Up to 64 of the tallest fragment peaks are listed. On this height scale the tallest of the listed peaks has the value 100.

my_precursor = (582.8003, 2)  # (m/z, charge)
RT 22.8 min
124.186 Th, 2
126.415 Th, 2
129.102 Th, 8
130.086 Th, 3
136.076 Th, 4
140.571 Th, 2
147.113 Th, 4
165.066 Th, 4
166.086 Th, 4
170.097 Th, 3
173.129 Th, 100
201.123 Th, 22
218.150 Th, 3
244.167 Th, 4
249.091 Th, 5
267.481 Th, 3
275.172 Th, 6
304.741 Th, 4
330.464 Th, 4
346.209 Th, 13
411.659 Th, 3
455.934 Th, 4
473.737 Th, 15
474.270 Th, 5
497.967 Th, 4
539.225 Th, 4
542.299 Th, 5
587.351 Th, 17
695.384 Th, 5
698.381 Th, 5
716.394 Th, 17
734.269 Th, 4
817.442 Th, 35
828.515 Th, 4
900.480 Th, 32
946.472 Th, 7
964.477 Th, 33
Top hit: TVM(ox)TELQAGAK (high)
Elemental formula: C48H85N13O18S; Calculated mass: 1163.5856 Da; Explained intensity: 83%; Bonds covered: 9 of 10; Source protein: Large ribosomal subunit protein uL29 (rpmC, A0A2K8UDJ5); Species: Candidatus Thiodictyon; Observed mass: 1163.586 Da; Residues the ladder does not order: T1-V2
Labelled peaks: y1-H2O = 129.10 | y1-NH3 = 130.09 | y1 = 147.11 | a2 = 173.13 | b2 = 201.12 | y2 = 218.15 | int M(ox)T = 249.09 | y3 = 275.17 | y4 = 346.21 | y9-H2O++ = 473.74 | y5 = 474.27 | y6 = 587.35 | y7-H2O = 698.38 | y7 = 716.39 | y8 = 817.44 | y9-CH4SO = 900.48 | y9-H2O = 946.47 | y9 = 964.48

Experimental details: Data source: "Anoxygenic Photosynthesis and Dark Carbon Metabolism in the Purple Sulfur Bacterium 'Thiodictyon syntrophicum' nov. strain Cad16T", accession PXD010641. Organism: Candidatus Thiodictyon syntrophicum str. Cad16. Sample conditions: strain: Cad16T; genome: GCA_002813775.1; material: cells from in situ dialysis bag culture; medium: autotrophic Pfennig's medium II; setting: Lake Cadagno chemocline, in situ. Digestion: trypsin. The peptide ions were fragmented by HCD; the mass spectrometer was Q Exactive.